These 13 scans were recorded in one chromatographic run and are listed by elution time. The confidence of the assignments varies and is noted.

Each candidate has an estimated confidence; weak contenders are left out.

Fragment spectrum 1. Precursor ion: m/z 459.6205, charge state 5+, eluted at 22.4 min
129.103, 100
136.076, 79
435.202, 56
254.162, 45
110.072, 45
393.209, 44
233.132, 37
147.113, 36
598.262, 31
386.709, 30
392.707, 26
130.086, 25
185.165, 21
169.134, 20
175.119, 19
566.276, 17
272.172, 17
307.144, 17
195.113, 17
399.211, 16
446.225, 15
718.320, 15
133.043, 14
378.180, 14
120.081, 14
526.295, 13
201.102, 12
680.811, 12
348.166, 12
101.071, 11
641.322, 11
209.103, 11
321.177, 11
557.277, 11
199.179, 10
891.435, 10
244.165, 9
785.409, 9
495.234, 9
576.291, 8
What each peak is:
  129.103 y1-H2O+
  136.076 Imm-Y
  435.202 y4+
  254.162 b2+
  147.113 y1+
  598.262 y5+
  130.086 y1-NH3+
  566.276 b15+++
  307.144 y2+
  446.225 y8++
  133.043 Imm-C(cam)
  378.180 y3+
  201.102 b3++
  101.071 Imm-Q
  891.435 y8+
Assignment: RPM(+15.99)GQM(+15.99)KPDDSKPPVYGAC(+57.02)K (90%)
Mods: oxidation on M3, oxidation on M6 and carbamidomethylation on C19
Backbone bonds with an ion: 8 of 19
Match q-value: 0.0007
Protein: Fumarylacetoacetase (FAH, P16930)
Residues: 175-194

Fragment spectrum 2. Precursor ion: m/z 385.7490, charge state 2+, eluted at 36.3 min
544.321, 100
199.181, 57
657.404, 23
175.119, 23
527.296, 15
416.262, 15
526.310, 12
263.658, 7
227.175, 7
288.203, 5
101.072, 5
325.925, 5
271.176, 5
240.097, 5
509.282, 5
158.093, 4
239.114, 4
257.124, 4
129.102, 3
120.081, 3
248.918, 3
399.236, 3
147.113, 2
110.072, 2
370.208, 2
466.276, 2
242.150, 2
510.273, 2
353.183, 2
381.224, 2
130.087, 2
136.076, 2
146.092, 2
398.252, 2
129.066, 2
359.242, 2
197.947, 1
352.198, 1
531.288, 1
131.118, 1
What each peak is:
  544.321 y5+
  199.181 a2+
  657.404 y6+
  175.119 y1+
  527.296 y5-NH3+
  416.262 y4+
  227.175 b2+
  101.072 Imm-Q
  158.093 y1-NH3+
  399.236 y4-NH3+
  370.208 int(QVAA)
  242.150 int(LQ)
  398.252 y4-H2O+
Assignment: LLQVAAR (40%); alternatively LIANAIR (25%)
Another sequence also explains some of the peaks.

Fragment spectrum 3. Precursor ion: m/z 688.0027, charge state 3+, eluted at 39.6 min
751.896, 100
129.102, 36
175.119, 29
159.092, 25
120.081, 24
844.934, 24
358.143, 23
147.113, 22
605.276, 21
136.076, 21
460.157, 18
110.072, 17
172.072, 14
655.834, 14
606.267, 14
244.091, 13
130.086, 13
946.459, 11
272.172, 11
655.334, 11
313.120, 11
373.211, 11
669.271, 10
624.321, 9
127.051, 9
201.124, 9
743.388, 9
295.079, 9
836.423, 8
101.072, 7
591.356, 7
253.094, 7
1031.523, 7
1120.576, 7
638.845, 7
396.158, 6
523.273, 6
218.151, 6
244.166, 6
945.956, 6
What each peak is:
  751.896 y14++
  175.119 y1+
  159.092 Imm-W
  844.934 y15++
  605.276 b11++
  110.072 Imm-H
  172.072 b2+
  946.459 y17++ isotope
  624.321 y6+
  743.388 y14-NH3++
  836.423 y15-NH3++
  101.072 Imm-Q
  1120.576 y11+
  638.845 y12++
  523.273 y5+
  945.956 y17++
Assignment: GNSDWPERPGLTQTGPGHR (99%)
Mods: none
Backbone bonds with an ion: 9 of 18
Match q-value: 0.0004
Protein: Ankyrin repeat domain-containing protein 27 (ANKRD27, Q96NW4)
Residues: 998-1016

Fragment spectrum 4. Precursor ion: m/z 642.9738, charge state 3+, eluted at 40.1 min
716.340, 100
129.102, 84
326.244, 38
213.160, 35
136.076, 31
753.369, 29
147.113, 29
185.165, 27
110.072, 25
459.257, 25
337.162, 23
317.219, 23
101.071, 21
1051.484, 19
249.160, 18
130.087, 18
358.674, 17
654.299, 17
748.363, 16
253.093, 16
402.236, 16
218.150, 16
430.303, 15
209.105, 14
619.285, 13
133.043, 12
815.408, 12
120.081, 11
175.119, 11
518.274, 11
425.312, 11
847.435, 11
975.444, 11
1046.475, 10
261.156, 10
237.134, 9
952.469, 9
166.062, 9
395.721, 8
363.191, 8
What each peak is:
  716.340 y7+
  129.102 y1-H2O+
  136.076 Imm-Y
  753.369 b7+
  147.113 y1+
  110.072 Imm-H
  459.257 y5+
  337.162 b3+
  101.071 Imm-Q
  130.087 y1-NH3+
  358.674 y7++
  654.299 b6+
  402.236 y4+
  209.105 b2+
  619.285 y6+
  133.043 Imm-C(cam)
  815.408 y8+
  975.444 y9+
  1046.475 y10+
  952.469 b9+
Assignment: AHQPYGVQAC(+57.02)VPC(+57.02)GPGTK (99%)
Mods: carbamidomethylation on C10 and carbamidomethylation on C13
Backbone bonds with an ion: 12 of 17
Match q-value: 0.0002
Protein: Endosome/lysosome-associated apoptosis and autophagy regulator 1 (ELAPOR1, Q6UXG2)
Residues: 629-646

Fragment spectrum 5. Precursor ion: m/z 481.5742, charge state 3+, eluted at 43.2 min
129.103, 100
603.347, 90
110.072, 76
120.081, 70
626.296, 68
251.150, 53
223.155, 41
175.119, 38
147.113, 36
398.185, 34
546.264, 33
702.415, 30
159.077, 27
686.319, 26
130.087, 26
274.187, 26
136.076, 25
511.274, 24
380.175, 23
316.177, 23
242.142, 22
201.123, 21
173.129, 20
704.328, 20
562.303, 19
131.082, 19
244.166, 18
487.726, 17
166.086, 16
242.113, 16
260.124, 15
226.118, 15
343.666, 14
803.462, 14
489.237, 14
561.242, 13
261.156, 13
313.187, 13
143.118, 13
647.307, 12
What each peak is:
  129.103 y1-H2O+
  110.072 Imm-H
  626.296 b5+
  251.150 b2+
  223.155 a2+
  147.113 y1+
  398.185 b3+
  546.264 y5+
  159.077 int(GT)
  686.319 y7-H2O+
  130.087 y1-NH3+
  511.274 b4+
  380.175 b3-H2O+
  704.328 y7+
  131.082 y2++
  343.666 y7-H2O++
  489.237 y4+
  261.156 y2+
  647.307 y6+
Assignment: HIM(+15.99)IDLGTGNNNK (99%)
Mods: oxidation on M3
Backbone bonds with an ion: 10 of 12
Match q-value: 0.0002
Protein: Thioredoxin-like protein 4A (TXNL4A, P83876)
Residues: 89-101

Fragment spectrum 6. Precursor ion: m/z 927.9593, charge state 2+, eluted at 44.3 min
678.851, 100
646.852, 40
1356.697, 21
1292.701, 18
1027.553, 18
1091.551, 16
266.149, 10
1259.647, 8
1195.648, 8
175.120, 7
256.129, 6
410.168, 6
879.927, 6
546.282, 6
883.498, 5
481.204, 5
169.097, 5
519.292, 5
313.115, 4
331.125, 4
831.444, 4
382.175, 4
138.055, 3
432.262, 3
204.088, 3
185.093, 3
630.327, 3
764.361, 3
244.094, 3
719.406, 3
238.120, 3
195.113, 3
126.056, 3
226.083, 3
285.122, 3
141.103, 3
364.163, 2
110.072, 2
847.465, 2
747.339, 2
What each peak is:
  678.851 y13++
  646.852 y13-CH4SO++
  1356.697 y13+
  1292.701 y13-CH4SO+
  1027.553 y10-CH4SO+
  1091.551 y10+
  266.149 int(PAP)
  1259.647 y12+
  1195.648 y12-CH4SO+
  175.120 y1+
  256.129 int(SPA)
  410.168 b4-H2O+
  546.282 y10++
  481.204 b5-H2O+
  169.097 int(PA)
  519.292 y5+
  313.115 b3-H2O+
  331.125 b3+
  432.262 y4+
  185.093 int(SP)
  630.327 y12++
  764.361 b8+
  244.094 b2+
  719.406 y7+
  238.120 int(SPA-H2O)
  195.113 int(PP)
  226.083 b2-H2O+
  141.103 int(PA-CO)
  847.465 y8+
  747.339 b8-NH3+
Assignment: ENSPAPPAPM(+15.99)QSISSGIR (99%)
Mods: oxidation on M10
Backbone bonds with an ion: 10 of 17
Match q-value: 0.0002
Protein: Transmembrane protein 184A (TMEM184A, Q6ZMB5)
Residues: 334-351

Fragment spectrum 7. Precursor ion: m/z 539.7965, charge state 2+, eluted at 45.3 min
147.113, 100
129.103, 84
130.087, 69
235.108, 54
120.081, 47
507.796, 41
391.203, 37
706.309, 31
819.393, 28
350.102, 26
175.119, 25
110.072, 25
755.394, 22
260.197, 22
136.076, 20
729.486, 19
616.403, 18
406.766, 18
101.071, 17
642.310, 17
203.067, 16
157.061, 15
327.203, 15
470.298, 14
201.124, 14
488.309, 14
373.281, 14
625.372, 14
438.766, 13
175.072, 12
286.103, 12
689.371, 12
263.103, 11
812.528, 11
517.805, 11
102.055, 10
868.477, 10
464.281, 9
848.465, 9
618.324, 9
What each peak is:
  147.113 y1+
  129.103 y1-H2O+
  130.087 y1-NH3+
  507.796 prec-CH4SO++
  706.309 b6+
  819.393 b7+
  350.102 b3+
  755.394 b7-CH4SO+
  260.197 y2+
  729.486 y6+
  616.403 y5+
  406.766 y7-CH4SO++
  642.310 b6-CH4SO+
  203.067 b2+
  470.298 y4-H2O+
  488.309 y4+
  373.281 y3+
  438.766 y7++
  175.072 a2+
  286.103 b3-CH4SO+
  812.528 y7-CH4SO+
  868.477 b8-CH4SO+
Assignment: SDM(+15.99)LKDIIK (99%)
Mods: oxidation on M3
Backbone bonds with an ion: 7 of 8
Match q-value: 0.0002
Protein: Melanoma-associated antigen D2 (MAGED2, Q9UNF1)
Residues: 303-311

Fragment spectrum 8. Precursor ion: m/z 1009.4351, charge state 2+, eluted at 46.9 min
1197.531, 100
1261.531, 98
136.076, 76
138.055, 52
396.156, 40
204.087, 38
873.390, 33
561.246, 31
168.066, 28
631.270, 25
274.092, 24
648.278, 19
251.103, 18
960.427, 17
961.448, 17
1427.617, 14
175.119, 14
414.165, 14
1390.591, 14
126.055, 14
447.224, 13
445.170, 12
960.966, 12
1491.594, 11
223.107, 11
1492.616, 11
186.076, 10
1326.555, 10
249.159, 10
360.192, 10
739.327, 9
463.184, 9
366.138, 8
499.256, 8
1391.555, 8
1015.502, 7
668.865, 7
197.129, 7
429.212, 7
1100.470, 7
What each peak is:
  1197.531 y11-CH4SO+
  1261.531 y11+
  136.076 Imm-Y
  396.156 b3-H2O+
  873.390 y7+
  561.246 y4+
  631.270 y11++
  648.278 y5+
  251.103 b2+
  960.427 y8+
  1427.617 y13-CH4SO+
  175.119 y1+
  414.165 b3+
  1390.591 y12+
  223.107 a2+
  739.327 b6-H2O+
Assignment: YSYLTEPGM(+15.99)SPQSPC(+57.02)ER (99%)
Mods: oxidation on M9 and carbamidomethylation on C15
Backbone bonds with an ion: 9 of 16
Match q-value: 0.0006

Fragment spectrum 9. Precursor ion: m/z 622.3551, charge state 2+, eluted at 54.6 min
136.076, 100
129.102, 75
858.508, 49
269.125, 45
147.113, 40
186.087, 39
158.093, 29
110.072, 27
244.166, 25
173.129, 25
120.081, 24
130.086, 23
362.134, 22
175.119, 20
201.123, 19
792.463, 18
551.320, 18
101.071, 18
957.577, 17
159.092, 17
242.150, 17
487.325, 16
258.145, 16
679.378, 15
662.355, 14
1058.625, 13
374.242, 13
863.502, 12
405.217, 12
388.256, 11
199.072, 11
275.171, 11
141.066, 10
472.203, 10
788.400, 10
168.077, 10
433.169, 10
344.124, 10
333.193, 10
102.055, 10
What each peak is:
  129.102 y1-H2O+
  858.508 y8+
  269.125 b3-H2O+
  147.113 y1+
  186.087 b2+
  158.093 a2+
  130.086 y1-NH3+
  101.071 Imm-Q
  957.577 y9+
  487.325 y4+
  258.145 int(TVG)
  1058.625 y10+
  374.242 y3+
  168.077 b2-H2O+
Assignment: NATVGQSVLNIK (99%)
Mods: none
Backbone bonds with an ion: 6 of 11
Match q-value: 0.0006
Protein: Peroxisome biogenesis factor 2 (PEX2, P28328)
Residues: 73-84

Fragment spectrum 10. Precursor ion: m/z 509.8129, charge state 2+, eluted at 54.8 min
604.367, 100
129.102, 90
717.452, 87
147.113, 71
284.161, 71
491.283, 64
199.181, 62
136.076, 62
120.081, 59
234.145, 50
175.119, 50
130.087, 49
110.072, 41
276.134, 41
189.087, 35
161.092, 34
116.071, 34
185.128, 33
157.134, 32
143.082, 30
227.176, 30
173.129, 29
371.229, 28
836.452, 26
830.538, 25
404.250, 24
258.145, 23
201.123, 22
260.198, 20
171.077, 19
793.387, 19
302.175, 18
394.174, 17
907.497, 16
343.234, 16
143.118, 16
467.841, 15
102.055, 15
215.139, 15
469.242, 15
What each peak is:
  604.367 y6+
  129.102 y1-H2O+
  717.452 y7+
  147.113 y1+
  284.161 b3-H2O+
  491.283 y5+
  199.181 int(II-CO)
  234.145 y2+
  130.087 y1-NH3+
  189.087 b2+
  161.092 a2+
  227.176 int(II)
  173.129 int(IS-CO)
  371.229 int(IISG)
  830.538 y8+
  404.250 y4+
  258.145 int(ISG)
  201.123 int(IS)
  171.077 b2-H2O+
  302.175 b3+
  215.139 int(TI)
Assignment: STIIISGISK (99%)
Mods: none
Backbone bonds with an ion: 7 of 9
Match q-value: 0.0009
Protein: C2 domain-containing protein 2 (C2CD2, Q9Y426)
Residues: 511-520

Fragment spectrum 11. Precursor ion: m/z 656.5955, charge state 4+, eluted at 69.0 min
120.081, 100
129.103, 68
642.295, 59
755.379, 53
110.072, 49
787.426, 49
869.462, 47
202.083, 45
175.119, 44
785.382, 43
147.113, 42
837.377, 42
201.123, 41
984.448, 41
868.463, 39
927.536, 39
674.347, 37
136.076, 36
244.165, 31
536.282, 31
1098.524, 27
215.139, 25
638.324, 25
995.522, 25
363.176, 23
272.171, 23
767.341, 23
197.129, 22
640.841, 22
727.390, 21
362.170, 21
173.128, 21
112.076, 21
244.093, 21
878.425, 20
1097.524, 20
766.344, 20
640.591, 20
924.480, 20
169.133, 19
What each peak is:
  110.072 Imm-H
  787.426 y6+
  175.119 y1+
  785.382 b6+
  674.347 y5+
  638.324 b5-H2O+
  995.522 y8+
  640.841 prec-CH4SO++++ isotope
  727.390 y12++
  640.591 prec-CH4SO++++
  924.480 y7+
Assignment: RLEEQEKEQVM(+15.99)LVAHLEEQLR (90%)
Mods: oxidation on M11
Backbone bonds with an ion: 7 of 20
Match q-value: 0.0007
Protein: Kinesin-like protein KIF16B (KIF16B, Q96L93)
Residues: 750-770
Further peaks fit a co-eluting peptide: RNENQLIIFADDTYPR (3+), giving y2+ 272.171, y4+ 536.282, b5+ 642.295, b6+ 755.379, b7+ 868.463, y9+ 1097.524

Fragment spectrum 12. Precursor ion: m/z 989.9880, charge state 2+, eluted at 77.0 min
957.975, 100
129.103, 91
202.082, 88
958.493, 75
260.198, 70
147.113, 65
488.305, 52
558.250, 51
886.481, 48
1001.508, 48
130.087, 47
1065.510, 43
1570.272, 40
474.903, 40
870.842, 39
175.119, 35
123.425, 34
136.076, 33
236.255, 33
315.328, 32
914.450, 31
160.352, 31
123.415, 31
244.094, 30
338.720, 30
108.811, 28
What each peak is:
  129.103 y1-H2O+
  202.082 b2+
  260.198 y2+
  147.113 y1+
  488.305 y4+
  558.250 b5+
  886.481 y8-CH4SO+
  1001.508 y9-CH4SO+
  130.087 y1-NH3+
  1065.510 y9+
  914.450 b8+
Assignment: SNENLDKIDM(+15.99)SLDDIIK (90%)
Mods: oxidation on M10
Backbone bonds with an ion: 6 of 16
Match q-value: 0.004
Protein: UAP56-interacting factor (FYTTD1, Q96QD9)
Residues: 23-39

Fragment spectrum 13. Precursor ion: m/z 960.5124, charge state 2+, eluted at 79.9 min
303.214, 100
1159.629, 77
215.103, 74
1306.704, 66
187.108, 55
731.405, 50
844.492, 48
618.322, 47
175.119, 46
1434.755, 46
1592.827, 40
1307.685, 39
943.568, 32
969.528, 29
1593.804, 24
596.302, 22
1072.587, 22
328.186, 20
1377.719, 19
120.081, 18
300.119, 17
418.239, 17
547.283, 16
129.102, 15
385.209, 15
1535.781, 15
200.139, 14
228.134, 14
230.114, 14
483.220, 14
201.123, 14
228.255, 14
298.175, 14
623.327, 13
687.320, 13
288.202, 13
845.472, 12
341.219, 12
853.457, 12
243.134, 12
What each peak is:
  303.214 y2+
  1159.629 y10+
  215.103 b2+
  1306.704 y11+
  187.108 a2+
  731.405 y6+
  844.492 y7+
  618.322 y5+
  175.119 y1+
  1434.755 y13+
  1592.827 y15+
  943.568 y8+
  596.302 b7-H2O+
  1072.587 y9+
  328.186 b3+
  1377.719 y12+
  120.081 Imm-F
  418.239 y3+
  547.283 y4+
  385.209 b4+
  1535.781 y14+
  230.114 int(TGA)
  853.457 y16++
Assignment: DVLGTGAFSEVILAEDKR (99%)
Mods: none
Backbone bonds with an ion: 16 of 17
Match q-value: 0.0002
Protein: Calcium/calmodulin-dependent protein kinase type 1 (CAMK1, Q14012)
Residues: 24-41

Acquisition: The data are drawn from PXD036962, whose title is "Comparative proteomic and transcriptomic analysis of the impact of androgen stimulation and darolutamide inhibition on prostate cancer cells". The sample material stems from Homo sapiens. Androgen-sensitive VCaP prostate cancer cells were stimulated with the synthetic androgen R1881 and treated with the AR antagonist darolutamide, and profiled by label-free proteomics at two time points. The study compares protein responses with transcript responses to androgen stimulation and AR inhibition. Conditions of this sample: strain: VCaP; material: prostate cancer cell line. Digestion: trypsin. Spectra were recorded on Q Exactive Plus using HCD fragmentation.